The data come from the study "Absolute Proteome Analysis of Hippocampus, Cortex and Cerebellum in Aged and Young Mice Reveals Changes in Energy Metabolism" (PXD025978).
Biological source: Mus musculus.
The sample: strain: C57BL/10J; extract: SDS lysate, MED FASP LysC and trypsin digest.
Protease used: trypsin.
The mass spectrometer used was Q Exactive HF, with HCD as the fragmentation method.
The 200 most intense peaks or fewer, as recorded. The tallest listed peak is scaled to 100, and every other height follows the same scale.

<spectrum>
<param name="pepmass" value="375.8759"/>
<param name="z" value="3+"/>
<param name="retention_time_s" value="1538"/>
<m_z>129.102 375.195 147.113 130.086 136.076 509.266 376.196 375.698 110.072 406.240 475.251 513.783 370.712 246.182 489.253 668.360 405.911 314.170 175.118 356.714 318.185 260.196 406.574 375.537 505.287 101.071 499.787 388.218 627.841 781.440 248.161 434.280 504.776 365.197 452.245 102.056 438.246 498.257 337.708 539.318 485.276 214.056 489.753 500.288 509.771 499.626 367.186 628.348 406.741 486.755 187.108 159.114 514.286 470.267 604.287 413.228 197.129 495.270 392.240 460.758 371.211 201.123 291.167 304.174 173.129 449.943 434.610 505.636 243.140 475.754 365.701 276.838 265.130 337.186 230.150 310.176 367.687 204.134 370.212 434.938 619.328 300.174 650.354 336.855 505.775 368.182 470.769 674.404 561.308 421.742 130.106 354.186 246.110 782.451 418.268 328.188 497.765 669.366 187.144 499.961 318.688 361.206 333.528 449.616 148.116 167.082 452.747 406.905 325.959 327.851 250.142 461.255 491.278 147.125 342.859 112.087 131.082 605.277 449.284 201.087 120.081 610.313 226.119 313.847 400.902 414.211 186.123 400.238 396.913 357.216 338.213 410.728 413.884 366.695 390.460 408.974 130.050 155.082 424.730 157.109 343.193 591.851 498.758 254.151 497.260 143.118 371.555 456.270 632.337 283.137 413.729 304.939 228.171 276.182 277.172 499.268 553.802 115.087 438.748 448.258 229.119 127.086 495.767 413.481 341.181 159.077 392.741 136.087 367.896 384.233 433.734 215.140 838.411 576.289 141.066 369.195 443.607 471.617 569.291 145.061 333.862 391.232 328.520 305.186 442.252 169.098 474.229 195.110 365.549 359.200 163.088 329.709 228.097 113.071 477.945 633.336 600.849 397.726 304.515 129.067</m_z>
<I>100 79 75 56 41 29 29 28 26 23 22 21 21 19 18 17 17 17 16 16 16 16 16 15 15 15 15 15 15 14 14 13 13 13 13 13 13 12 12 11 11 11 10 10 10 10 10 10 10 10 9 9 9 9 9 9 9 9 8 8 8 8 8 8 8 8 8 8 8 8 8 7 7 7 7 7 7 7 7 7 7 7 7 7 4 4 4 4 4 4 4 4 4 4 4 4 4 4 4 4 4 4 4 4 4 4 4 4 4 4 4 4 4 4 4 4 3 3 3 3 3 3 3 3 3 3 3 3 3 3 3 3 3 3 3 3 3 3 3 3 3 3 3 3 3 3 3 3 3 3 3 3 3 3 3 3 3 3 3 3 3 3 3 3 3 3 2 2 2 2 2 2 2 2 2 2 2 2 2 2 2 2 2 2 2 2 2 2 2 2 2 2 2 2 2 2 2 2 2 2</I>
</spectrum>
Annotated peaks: 147.113 = y1 | 310.176 = y2 | 539.318 = y4 | 668.360 = y5 | 781.440 = y6 | 391.232 = y6^2+ | 470.267 = y8^2+ | 513.783 = y9^2+ | 187.108 = b2 | 129.102 = y1-18 | 130.086 = y1-17 | 650.354 = y5-18 | 504.776 = y9-18^2+ | 169.098 = b2-18 | 226.119 = b3-18 | 569.291 = b6-18 | 159.114 = a2 | 228.097 = int SGT-18 | 246.110 = int SGT | 102.056 = imm. E | 136.076 = imm. Y | 130.106 = y1-18 isotope | 148.116 = y1 isotope | 470.769 = y8^2+ isotope | 514.286 = y9^2+ isotope | 669.366 = y5 isotope
Match: VSGTLETKYK, 99%
Modifications: none
Monoisotopic mass: 1124.6077 Da
Error: -1.7 ppm
Backbone bonds with an ion: 7 of 9
Protein match: Non-selective voltage-gated ion channel VDAC2 (Vdac2, Q60930)
Observed mass: 1124.606 Da
Stretches of unproven order: G3-T4, T7-K8